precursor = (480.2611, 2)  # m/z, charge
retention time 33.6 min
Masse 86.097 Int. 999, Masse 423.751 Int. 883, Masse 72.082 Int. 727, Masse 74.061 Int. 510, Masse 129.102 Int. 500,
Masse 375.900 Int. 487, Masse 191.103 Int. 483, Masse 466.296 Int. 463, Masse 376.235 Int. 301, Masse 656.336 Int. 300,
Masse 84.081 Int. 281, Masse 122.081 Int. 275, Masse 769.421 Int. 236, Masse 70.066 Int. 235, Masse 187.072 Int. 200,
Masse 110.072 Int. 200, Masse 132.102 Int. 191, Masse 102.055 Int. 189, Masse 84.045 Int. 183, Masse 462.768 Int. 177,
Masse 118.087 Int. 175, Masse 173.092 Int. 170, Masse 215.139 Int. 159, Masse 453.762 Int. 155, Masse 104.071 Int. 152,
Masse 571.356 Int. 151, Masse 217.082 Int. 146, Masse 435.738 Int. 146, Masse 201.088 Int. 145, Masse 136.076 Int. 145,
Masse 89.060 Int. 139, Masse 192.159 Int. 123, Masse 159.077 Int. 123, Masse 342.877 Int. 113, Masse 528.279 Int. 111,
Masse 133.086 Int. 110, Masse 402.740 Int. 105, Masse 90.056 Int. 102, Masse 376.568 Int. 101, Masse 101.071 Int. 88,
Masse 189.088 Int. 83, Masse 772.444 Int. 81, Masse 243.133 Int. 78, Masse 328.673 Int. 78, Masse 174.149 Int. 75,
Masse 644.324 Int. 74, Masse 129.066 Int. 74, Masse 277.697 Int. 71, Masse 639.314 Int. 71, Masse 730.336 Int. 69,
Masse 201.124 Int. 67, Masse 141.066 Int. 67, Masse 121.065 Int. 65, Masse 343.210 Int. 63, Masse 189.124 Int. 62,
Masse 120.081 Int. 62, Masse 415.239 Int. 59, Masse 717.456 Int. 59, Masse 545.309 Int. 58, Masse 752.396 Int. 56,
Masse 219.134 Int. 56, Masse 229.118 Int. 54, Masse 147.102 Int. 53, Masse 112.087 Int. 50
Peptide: KEGNVQITA
How sure: confident
Not ruled out: -
PTMs: none
Calculated monoisotopic mass: 958.5084 Da
Precursor error: -0.7 ppm
Matched intensity: 39%
Bonds covered: 4 of 8
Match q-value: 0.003
Protein: Protein PRR14L (PRR14L, Q5THK1)
Measured neutral mass: 958.508 Da
Order not shown by the fragments: K1-V5
Marked peaks: {"86.097": "imm. L/I", "72.082": "imm. V", "74.061": "imm. T", "191.103": "y2", "656.336": "b6", "84.081": "imm. K-NH3", "769.421": "b7", "102.055": "imm. E", "84.045": "imm. E-H2O", "173.092": "y2-H2O", "435.738": "b8^2", "528.279": "b5", "90.056": "y1", "101.071": "imm. Q", "328.673": "b6^2", "639.314": "b6-NH3", "752.396": "b7-NH3"}

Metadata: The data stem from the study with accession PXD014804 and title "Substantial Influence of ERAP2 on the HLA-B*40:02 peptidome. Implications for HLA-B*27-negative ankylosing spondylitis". Species sampled: Homo sapiens. No enzymatic digestion preceded the measurement of these peptides. Run on Q Exactive, fragmented with HCD.